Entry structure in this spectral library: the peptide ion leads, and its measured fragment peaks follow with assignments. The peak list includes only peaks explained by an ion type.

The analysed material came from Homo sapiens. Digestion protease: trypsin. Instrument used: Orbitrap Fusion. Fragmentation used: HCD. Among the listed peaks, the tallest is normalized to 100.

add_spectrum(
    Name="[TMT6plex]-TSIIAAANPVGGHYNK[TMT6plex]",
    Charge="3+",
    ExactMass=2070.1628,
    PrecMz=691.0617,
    peakList=[(136.075,27,"imm Y"),(230.170,100,"whole tag"),(252.109,5,"internal GGH"),(331.220,6,"b1"),(376.275,29,"y1"),(395.724,6,"y4++"),(418.249,7,"b2"),(452.741,6,"y6++"),(490.318,22,"y2"),(531.334,18,"b3"),(550.803,8,"y8++"),(644.419,23,"b4"),(653.380,25,"y3"),(715.455,27,"b5"),(786.492,21,"b6"),(790.440,6,"y4"),(857.534,14,"b7"),(904.482,21,"y6"),(971.571,19,"b8"),(1100.601,7,"y8")]
)
Confidence: firm, 99%